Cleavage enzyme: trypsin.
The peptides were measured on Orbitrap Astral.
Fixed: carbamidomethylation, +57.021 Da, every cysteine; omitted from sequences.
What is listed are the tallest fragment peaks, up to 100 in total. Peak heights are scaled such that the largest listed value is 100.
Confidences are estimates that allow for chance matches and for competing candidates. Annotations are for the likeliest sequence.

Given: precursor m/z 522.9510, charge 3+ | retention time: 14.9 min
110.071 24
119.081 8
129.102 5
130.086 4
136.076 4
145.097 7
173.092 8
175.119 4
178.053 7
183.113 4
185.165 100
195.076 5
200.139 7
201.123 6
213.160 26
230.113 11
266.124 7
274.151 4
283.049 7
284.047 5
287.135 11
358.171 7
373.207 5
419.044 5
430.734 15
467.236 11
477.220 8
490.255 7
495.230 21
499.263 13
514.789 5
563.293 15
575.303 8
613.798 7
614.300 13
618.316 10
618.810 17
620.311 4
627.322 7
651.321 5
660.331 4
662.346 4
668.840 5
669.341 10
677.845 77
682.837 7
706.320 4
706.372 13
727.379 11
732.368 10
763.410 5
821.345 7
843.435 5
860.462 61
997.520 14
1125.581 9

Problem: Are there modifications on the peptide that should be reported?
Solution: No.

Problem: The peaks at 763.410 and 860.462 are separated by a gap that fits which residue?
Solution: Gap: 97.052 | Match: proline (P) | Residue mass: 97.053

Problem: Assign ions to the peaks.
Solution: 373.207 [y3 +PEK], 763.410 [y6 +SFR], 860.462 [y7 +P], 430.734 [y7(2+)], 997.520 [y8 +H], 499.263 [y8(2+)], 1125.581 [y10 +GA], 563.293 [y10(2+)], 627.322 [y11(2+) +Q], 677.845 [y12(2+) +T], 727.379 [y13(2+) +V], 213.160 [b2 +LV], 129.102 [y1-H2O], 130.086 [y1-NH3], 843.435 [y7-NH3], 490.255 [y8-H2O(2+)], 618.316 [y11-H2O(2+)], 618.810 [y11-NH3(2+)], 668.840 [y12-H2O(2+)], 185.165 [a2], 183.113 [VT-H2O internal], 201.123 [VT internal], 230.113 [TQ internal], 266.124 [GAH internal], 287.135 [TQG internal], 358.171 [TQGA internal], 110.071 [Imm-H]

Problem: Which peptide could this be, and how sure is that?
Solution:
#1 LVTQGAHPSFRPEK - 99%

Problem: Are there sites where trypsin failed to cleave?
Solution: None.

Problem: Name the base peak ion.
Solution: Assignment for m/z 185.165: a2, i.e. the first 2 residues (LV), charge 1+, minus CO.

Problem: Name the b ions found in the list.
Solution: b2.

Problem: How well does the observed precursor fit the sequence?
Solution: The error is -0.2 ppm relative to the theoretical m/z of 522.9511.